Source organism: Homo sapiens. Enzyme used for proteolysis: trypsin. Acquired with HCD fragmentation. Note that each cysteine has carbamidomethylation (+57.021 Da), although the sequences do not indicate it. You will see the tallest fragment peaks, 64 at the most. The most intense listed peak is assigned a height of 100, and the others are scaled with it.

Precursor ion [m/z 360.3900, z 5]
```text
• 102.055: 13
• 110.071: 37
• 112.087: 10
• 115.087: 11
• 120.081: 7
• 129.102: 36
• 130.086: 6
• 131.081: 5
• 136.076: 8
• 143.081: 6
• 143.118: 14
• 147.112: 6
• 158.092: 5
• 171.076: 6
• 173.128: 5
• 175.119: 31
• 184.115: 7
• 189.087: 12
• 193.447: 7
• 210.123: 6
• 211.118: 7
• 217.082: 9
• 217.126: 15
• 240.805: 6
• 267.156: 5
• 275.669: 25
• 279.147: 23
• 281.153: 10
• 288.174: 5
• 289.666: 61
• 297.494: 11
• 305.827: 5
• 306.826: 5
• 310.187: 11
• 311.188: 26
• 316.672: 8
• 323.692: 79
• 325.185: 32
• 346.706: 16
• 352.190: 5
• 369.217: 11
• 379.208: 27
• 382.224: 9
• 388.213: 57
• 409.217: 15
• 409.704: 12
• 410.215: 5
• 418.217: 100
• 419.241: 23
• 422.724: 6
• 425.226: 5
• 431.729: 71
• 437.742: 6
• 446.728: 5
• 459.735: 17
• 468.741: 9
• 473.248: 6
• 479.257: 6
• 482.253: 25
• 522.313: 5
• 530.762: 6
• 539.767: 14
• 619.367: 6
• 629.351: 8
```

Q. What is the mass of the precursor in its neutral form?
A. Result 1796.914 Da; calc: (m/z − 1.00728) × 5.

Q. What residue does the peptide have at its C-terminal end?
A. Arginine (R)

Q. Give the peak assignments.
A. y1 = 175.119, y3 = 419.241, y3²⁺ = 210.123, y4²⁺ = 288.174, y5²⁺ = 323.692, y6²⁺ = 388.213, y7²⁺ = 431.729, y8²⁺ = 482.253, y9²⁺ = 539.767, b4²⁺ = 289.666, b4³⁺ = 193.447, b5²⁺ = 325.185, b5³⁺ = 217.126, b6³⁺ = 240.805, b7²⁺ = 418.217, b7³⁺ = 279.147, b8²⁺ = 468.741, y1-NH3 = 158.092, y5-NH3 = 629.351, y6-H2O²⁺ = 379.208, y7-H2O²⁺ = 422.724, y8-H2O²⁺ = 473.248, y9-H2O²⁺ = 530.762, b4-NH3²⁺ = 281.153, b5-NH3²⁺ = 316.672, b6-NH3²⁺ = 352.190, b7-NH3²⁺ = 409.704, b8-H2O²⁺ = 459.735, int. AA-CO = 115.087, int. AA = 143.081, int. TS-H2O = 171.076, int. TS = 189.087, int. DT = 217.082, immonium E = 102.055, immonium H = 110.071, immonium R-NH3 = 112.087, immonium F = 120.081

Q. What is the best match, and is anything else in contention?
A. RRQHAADTSEARPFR, 99%

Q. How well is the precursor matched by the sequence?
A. Computed m/z 360.3901, giving -0.4 ppm error.

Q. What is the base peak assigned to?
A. m/z 418.217 represents b7²⁺, namely the first 7 residues (RRQHAAD), charge 2+.

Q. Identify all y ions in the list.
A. y1, y3, y4, y5, y6, y7, y8 and y9.